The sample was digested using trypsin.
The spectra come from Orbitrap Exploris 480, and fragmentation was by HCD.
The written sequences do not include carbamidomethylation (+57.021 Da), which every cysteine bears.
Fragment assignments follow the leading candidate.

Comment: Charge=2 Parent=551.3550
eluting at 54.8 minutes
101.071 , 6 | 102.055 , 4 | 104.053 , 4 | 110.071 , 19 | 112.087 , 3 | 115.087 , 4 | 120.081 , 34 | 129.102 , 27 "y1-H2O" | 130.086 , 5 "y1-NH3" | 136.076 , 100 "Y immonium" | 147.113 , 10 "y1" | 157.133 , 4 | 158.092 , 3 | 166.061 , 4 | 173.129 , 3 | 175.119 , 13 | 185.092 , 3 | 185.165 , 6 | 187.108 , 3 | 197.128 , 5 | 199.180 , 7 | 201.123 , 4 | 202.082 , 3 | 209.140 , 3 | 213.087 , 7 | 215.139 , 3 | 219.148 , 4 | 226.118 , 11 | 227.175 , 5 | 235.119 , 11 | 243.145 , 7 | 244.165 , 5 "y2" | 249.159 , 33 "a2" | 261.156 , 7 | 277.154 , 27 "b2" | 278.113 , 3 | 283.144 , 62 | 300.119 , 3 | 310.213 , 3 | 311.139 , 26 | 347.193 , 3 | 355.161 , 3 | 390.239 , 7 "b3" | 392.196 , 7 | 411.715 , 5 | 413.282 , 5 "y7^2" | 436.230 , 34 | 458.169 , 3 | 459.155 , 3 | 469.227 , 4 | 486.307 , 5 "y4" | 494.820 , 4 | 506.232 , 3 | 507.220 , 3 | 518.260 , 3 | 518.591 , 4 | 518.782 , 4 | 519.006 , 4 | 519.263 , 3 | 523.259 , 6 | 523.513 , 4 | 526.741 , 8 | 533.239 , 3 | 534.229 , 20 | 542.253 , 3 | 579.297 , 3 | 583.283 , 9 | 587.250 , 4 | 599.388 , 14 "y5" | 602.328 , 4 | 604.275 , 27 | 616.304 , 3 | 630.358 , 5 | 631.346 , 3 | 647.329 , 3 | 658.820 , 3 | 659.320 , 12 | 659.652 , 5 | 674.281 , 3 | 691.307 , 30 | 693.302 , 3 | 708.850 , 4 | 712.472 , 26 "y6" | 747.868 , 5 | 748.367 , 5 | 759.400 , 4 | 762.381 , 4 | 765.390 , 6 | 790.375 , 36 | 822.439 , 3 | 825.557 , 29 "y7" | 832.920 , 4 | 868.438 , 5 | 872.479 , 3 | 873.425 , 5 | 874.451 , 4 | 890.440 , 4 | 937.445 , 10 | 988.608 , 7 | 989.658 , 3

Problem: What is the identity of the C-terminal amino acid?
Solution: K, that is, lysine.

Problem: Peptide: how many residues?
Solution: Residue count: 9.

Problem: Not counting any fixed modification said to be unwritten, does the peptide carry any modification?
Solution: No modification to report.

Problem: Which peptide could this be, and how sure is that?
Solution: IYILLNKPK
Chance of being right: 99%
Looks chimeric with: YFVSPDMNK [z=2] - 261.156 (y2), 311.139 (b2), 392.196 (y3), 507.220 (y4), 604.275 (y5), 691.307 (y6), 790.375 (y7), 937.445 (y8)